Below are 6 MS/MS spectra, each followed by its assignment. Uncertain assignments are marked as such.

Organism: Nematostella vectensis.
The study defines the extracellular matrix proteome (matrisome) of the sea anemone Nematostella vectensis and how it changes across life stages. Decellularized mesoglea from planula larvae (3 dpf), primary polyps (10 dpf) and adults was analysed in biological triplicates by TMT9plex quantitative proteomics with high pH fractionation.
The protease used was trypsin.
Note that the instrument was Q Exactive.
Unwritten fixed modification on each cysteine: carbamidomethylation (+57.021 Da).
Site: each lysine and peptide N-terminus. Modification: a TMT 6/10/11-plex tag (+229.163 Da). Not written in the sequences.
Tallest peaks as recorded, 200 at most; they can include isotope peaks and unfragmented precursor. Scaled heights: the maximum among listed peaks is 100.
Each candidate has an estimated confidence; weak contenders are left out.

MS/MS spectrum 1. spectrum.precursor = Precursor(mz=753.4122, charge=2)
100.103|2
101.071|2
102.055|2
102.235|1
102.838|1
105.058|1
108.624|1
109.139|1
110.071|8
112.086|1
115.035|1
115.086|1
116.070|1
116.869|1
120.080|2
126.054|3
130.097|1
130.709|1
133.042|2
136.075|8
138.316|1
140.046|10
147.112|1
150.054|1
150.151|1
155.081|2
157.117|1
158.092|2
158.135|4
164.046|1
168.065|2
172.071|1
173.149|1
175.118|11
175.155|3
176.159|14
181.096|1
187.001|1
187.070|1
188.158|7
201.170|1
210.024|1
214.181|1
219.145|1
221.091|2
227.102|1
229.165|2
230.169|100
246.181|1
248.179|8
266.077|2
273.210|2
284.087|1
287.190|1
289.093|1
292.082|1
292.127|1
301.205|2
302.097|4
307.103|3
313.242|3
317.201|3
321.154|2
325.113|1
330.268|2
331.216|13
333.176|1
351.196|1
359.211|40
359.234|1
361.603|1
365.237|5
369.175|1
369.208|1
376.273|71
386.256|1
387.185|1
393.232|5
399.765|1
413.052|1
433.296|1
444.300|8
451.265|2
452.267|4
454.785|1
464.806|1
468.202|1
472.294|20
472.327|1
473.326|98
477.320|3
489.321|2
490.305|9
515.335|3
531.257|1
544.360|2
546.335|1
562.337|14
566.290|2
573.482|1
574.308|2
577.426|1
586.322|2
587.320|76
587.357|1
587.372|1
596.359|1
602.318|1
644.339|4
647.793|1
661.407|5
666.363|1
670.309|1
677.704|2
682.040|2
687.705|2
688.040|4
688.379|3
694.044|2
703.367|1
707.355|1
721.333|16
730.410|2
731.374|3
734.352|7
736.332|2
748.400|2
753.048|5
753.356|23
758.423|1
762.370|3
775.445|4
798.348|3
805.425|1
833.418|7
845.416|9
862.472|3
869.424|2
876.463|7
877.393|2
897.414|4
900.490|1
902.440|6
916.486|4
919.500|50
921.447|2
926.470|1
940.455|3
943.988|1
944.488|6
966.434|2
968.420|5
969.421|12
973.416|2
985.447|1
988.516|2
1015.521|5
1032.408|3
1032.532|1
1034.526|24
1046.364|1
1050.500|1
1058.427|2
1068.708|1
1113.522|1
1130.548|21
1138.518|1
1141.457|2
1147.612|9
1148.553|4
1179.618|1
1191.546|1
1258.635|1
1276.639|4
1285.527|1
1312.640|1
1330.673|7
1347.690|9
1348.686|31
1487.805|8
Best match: EIN[Deamidated]GSNVADK (0.99)
Fragment ions: immonium E = 102.06; internal-AD = 187.07; whole tag = 230.17; a1 = 331.22; b1 = 359.21; y1 = 376.27; a2 = 444.30; b2 = 472.29; y3 = 562.34; y9^2 = 574.31; b3 = 587.32; b4 = 644.34; y4 = 661.41; b5 = 731.37; y5-NH3 = 758.42; y5 = 775.45; b6 = 845.42; y6 = 862.47; a7 = 916.49; y7 = 919.50; b7-H2O = 926.47; b7 = 944.49; b8 = 1015.52; y8 = 1034.53; b9-NH3 = 1113.52; b9 = 1130.55; y9 = 1147.61

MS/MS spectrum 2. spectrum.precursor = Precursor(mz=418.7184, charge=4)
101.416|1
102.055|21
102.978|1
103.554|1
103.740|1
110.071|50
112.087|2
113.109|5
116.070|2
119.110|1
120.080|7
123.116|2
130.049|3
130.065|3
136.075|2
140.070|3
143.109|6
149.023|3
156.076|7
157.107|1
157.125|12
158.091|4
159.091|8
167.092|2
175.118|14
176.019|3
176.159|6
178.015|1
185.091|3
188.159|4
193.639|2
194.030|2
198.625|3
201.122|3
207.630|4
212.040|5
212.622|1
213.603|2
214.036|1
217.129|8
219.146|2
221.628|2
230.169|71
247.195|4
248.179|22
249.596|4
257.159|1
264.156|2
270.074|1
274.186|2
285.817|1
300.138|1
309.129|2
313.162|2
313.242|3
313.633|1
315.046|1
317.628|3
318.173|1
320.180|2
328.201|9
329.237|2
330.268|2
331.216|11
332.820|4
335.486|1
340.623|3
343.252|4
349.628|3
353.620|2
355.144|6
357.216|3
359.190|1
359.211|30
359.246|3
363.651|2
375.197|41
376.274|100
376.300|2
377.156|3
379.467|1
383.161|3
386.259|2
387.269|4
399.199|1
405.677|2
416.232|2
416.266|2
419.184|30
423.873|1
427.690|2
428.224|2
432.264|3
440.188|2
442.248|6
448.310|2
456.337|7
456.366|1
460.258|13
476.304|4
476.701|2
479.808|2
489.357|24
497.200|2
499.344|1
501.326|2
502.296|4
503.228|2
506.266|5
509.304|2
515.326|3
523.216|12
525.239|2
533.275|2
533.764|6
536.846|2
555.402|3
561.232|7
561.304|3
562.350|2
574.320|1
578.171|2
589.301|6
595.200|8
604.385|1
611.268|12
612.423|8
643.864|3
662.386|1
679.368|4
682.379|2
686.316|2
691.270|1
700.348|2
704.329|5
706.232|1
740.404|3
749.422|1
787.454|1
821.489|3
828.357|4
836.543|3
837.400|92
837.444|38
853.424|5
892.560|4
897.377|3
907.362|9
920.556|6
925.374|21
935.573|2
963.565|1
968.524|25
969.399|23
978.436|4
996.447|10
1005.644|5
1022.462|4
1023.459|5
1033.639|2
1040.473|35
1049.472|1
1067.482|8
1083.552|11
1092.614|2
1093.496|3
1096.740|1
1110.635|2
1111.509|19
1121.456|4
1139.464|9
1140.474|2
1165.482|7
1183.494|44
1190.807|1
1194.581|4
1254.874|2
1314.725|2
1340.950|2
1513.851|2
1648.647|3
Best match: ETEDINVDLK plus a calcium ion in place of two protons (+37.947 Da), site not determined (0.90)
Fragment ions: immonium E = 102.06; whole tag = 230.17; a1 = 331.22; b1 = 359.21; y1-NH3 = 359.25; y1 = 376.27; y5^2 = 428.22; a2 = 432.26; b2-H2O = 442.25; b2 = 460.26; y2 = 489.36; y7-H2O^2 = 533.28; y7-NH3^2 = 533.76; a3 = 561.30; b3 = 589.30; b4-H2O = 686.32; b4 = 704.33; y6 = 968.52; y7 = 1083.55; b8-H2O = 1165.48; b8 = 1183.49; y8-H2O = 1194.58

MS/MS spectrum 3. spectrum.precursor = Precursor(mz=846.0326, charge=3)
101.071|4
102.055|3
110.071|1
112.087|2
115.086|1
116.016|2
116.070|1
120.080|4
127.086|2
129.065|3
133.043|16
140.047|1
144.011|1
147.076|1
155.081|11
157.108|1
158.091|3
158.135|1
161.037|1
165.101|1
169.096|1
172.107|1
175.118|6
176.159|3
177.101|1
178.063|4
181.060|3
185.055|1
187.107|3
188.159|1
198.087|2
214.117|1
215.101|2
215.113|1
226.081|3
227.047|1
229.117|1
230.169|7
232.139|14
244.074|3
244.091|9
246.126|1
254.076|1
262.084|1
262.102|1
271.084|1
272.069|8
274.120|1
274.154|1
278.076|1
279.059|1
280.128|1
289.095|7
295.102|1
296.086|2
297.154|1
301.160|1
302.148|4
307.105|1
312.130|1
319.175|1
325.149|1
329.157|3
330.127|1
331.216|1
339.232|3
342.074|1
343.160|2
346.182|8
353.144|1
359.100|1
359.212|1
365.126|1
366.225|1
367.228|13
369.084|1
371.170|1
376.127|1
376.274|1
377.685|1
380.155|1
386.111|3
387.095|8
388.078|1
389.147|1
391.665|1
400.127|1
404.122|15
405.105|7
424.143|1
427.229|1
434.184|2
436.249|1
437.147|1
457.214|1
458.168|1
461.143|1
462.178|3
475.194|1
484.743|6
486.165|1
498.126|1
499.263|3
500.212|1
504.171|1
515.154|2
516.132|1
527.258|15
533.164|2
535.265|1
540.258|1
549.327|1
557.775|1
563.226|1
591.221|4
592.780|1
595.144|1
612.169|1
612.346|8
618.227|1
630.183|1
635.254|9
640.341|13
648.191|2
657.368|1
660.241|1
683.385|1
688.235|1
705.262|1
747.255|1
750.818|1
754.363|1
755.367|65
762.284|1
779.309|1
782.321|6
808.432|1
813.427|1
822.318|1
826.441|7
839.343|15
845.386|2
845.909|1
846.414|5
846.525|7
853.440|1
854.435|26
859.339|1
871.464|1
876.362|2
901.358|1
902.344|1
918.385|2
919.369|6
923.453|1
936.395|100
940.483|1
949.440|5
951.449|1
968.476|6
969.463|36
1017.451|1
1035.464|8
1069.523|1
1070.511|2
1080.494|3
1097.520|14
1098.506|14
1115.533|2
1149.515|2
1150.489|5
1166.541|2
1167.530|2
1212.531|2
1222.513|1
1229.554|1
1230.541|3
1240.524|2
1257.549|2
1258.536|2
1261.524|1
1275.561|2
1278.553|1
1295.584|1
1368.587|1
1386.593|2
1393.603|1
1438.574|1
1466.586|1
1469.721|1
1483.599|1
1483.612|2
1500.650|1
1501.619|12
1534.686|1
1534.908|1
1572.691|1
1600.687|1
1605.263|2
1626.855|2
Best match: HCIDVNECQ[Deamidated]DVPGFCENGR (0.90); else HCIDVN[Deamidated]ECQDVPGFCENGR (0.05)
The doubt is over which residue is modified.
Fragment ions (first sequence): immonium E = 102.06; immonium H = 110.07; immonium R-NH3 = 112.09; immonium F = 120.08; internal-PG-CO = 127.09; immonium C(cam) = 133.04; internal-PG = 155.08; y1-H2O = 157.11; y1-NH3 = 158.09; y1 = 175.12; internal-DV-CO = 187.11; internal-VN = 214.12; internal-DV = 215.10; y2-NH3 = 215.11; internal-NE-H2O = 226.08; internal-ID = 229.12; whole tag = 230.17; y2 = 232.14; internal-NE = 244.09; internal-CI-CO = 246.13; internal-CI = 274.12; internal-PGF = 302.15; internal-VNE-H2O = 325.15; y3-NH3 = 329.16; a1 = 339.23; internal-VNE = 343.16; y3 = 346.18; internal-GFC = 365.13; b1 = 367.23; internal-NEC-H2O = 386.11; internal-CID = 389.15; y6^2 = 391.67; internal-NEC = 404.12; internal-CQ[Deamidated]D = 405.11; internal-FCE = 437.15; y4-H2O = 457.21; internal-CENG = 461.14; internal-PGFC = 462.18; b6^2 = 484.74; a2 = 499.26; internal-CQ[Deamidated]DV = 504.17; b2 = 527.26; internal-NECQ[Deamidated] = 533.16; b7-H2O^2 = 540.26; internal-PGFCE = 591.22; a3 = 612.35; y5-NH3 = 618.23; y5 = 635.25; b3 = 640.34; internal-PGFCEN = 705.26; b4 = 755.37; y6 = 782.32; y7-NH3 = 822.32; a5 = 826.44; y7 = 839.34; b5 = 854.44; y8-H2O = 918.39; y8-NH3 = 919.37; y8 = 936.40; a6 = 940.48; b6-NH3 = 951.45; b6 = 968.48; y9-H2O = 1017.45; y9 = 1035.46; a7 = 1069.52; b7-NH3 = 1080.49; b7 = 1097.52; y10 = 1150.49; a8 = 1229.55; b8-NH3 = 1240.52; b8 = 1257.55; y11-H2O = 1261.52; b9-H2O = 1368.59; b9 = 1386.59; b10-H2O = 1483.61; b10 = 1501.62; a11 = 1572.69; b11 = 1600.69

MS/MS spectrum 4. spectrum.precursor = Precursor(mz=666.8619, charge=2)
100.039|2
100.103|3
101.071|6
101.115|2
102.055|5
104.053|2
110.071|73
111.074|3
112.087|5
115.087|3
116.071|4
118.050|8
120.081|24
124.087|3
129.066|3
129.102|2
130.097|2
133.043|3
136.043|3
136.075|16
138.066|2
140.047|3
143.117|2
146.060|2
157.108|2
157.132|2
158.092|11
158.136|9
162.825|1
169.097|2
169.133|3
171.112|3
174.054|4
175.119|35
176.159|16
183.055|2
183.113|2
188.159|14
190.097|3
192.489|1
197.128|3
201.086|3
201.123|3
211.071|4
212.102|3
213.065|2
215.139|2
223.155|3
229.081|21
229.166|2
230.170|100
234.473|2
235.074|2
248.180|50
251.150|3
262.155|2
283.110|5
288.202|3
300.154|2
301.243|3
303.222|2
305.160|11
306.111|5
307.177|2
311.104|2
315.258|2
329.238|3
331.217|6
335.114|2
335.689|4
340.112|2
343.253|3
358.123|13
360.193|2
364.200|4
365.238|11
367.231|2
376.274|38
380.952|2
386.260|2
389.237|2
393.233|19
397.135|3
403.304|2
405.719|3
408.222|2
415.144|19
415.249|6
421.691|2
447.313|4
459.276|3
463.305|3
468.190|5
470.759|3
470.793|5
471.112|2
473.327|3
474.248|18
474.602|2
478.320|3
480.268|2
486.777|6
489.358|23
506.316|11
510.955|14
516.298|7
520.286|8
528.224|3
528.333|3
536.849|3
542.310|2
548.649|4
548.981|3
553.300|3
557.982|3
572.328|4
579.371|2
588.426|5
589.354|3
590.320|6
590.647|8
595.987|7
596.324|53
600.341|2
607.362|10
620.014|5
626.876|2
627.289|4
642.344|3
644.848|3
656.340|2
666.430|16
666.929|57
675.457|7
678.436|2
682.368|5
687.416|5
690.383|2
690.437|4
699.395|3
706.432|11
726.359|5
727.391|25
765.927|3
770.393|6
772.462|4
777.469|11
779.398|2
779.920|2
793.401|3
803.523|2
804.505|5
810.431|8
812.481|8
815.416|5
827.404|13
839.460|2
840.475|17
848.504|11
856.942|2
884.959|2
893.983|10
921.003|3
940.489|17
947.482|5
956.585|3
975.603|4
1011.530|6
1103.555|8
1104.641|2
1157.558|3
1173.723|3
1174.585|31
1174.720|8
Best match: YLTVAAM[Dioxidation]FR (0.90)
Fragment ions: immonium M = 104.05; immonium R-NH3 = 112.09; immonium F = 120.08; immonium Y = 136.08; y1-H2O = 157.11; y1-NH3 = 158.09; y1 = 175.12; whole tag = 230.17; y2-NH3 = 305.16; internal-AAM[Dioxidation] = 306.11; a1 = 365.24; b1 = 393.23; y3-NH3 = 468.19; a2 = 478.32; b2 = 506.32; a3 = 579.37; b3-H2O = 589.35; b3 = 607.36; y5 = 627.29; a4 = 678.44; b4 = 706.43; y6 = 726.36; b5 = 777.47; y7 = 827.40; b6 = 848.50; y8 = 940.49; b7 = 1011.53

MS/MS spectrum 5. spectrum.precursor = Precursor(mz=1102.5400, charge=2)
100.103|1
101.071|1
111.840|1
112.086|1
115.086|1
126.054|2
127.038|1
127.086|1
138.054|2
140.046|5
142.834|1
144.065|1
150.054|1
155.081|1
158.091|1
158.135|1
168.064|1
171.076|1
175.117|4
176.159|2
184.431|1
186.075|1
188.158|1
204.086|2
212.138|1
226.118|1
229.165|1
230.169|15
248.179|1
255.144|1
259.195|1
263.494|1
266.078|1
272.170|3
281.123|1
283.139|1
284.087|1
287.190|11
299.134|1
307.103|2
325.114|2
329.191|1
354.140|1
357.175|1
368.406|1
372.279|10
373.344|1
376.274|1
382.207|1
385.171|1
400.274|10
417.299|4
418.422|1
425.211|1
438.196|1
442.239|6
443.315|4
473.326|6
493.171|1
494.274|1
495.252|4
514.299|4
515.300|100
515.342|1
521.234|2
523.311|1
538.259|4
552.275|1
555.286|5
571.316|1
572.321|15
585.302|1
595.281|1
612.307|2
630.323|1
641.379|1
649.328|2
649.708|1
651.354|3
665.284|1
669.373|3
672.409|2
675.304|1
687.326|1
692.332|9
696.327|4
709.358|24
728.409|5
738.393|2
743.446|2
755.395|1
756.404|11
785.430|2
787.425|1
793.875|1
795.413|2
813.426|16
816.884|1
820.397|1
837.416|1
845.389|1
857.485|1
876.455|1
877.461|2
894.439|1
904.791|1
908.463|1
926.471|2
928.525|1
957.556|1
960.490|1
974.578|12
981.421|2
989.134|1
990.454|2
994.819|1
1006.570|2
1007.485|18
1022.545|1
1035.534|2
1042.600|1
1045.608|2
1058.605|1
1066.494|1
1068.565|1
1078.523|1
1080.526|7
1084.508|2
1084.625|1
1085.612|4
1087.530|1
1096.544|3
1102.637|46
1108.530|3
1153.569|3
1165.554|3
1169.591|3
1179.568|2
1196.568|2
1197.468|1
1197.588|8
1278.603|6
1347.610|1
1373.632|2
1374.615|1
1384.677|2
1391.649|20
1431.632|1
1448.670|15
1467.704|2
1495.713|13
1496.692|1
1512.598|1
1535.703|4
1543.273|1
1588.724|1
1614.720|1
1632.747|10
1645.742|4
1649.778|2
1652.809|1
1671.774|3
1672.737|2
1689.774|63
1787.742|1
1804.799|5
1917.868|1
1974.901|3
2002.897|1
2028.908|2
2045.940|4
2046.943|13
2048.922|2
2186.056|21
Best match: GLDGPSGP[Oxidation]P[Oxidation]GTP[Oxidation]GQPGP[Oxidation]P[Oxidation]GPR (0.75)
Fragment ions: immonium Q = 101.07; immonium R-NH3 = 112.09; internal-GP-CO = 127.09; internal-GP = 155.08; y1-NH3 = 158.09; internal-GP[Oxidation] = 171.08; y1 = 175.12; internal-QP = 226.12; whole tag = 230.17; y2-NH3 = 255.14; a1 = 259.20; y2 = 272.17; internal-GQP = 283.14; b1 = 287.19; internal-P[Oxidation]GQ = 299.13; y3 = 329.19; a2 = 372.28; internal-P[Oxidation]P[Oxidation]GT = 385.17; b2 = 400.27; y4-NH3 = 425.21; internal-PGP[Oxidation]P[Oxidation]G = 438.20; y4 = 442.24; b3 = 515.30; y5-NH3 = 538.26; y5 = 555.29; b4 = 572.32; y6-NH3 = 595.28; y6 = 612.31; a5 = 641.38; b5 = 669.37; y14-H2O^2 = 687.33; y7-NH3 = 692.33; y14^2 = 696.33; y7 = 709.36; a6 = 728.41; b6-H2O = 738.39; b6 = 756.40; a7 = 785.43; b7-H2O = 795.41; b7 = 813.43; y17^2 = 816.88; y8-NH3 = 820.40; y8 = 837.42; y18^2 = 845.39; y9 = 894.44; b8-H2O = 908.46; b8 = 926.47; y10-NH3 = 990.45; y10 = 1007.49; b10-H2O = 1078.52; b10 = 1096.54; y11 = 1108.53; y12 = 1165.55; a11 = 1169.59; b11-H2O = 1179.57; b11 = 1197.59; y13 = 1278.60; y14-H2O = 1373.63; y14-NH3 = 1374.62; y14 = 1391.65; y15-NH3 = 1431.63; y15 = 1448.67; b14 = 1495.71; y16 = 1535.70; y17 = 1632.75; b16 = 1649.78; y18-H2O = 1671.77; y18-NH3 = 1672.74; y18 = 1689.77; y19 = 1804.80; y20 = 1917.87

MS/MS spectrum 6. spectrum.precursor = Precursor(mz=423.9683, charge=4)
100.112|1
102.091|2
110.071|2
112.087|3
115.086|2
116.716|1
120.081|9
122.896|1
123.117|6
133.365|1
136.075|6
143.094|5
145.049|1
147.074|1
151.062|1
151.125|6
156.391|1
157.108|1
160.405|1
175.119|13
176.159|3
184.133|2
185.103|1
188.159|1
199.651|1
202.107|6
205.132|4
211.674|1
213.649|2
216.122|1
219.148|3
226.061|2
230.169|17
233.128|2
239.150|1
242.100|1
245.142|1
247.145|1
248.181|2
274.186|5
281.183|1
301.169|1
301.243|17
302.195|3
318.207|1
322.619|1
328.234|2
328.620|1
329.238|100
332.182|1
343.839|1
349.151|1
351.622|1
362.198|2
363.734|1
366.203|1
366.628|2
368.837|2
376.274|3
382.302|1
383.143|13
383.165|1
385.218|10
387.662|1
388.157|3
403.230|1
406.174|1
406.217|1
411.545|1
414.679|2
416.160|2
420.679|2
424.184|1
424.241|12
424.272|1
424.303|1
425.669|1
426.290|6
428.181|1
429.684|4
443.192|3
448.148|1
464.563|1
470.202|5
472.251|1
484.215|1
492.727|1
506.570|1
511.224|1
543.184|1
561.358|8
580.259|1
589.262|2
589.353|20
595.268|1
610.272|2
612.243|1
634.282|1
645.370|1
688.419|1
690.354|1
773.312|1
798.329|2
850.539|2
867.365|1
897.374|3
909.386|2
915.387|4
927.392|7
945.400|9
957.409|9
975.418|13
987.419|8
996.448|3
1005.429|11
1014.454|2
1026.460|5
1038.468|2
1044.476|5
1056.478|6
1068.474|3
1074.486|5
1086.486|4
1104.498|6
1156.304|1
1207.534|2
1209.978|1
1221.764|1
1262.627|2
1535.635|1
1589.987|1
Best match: VPYVFGSVSSEVR with a calcium ion in place of two protons (+37.947 Da); the site is not settled (0.90)
Fragment ions: immonium R-NH3 = 112.09; immonium F = 120.08; immonium Y = 136.08; y1-H2O = 157.11; y1 = 175.12; internal-VF-CO = 219.15; whole tag = 230.17; internal-VF = 247.15; y2 = 274.19; a1 = 301.24; b1 = 329.24; y8-H2O^2 = 420.68; b2 = 426.29; y8^2 = 429.68; a3 = 561.36; b3 = 589.35; y11^2 = 634.28; b4 = 688.42; y9-H2O = 987.42; y9 = 1005.43; y10-H2O = 1086.49; y10 = 1104.50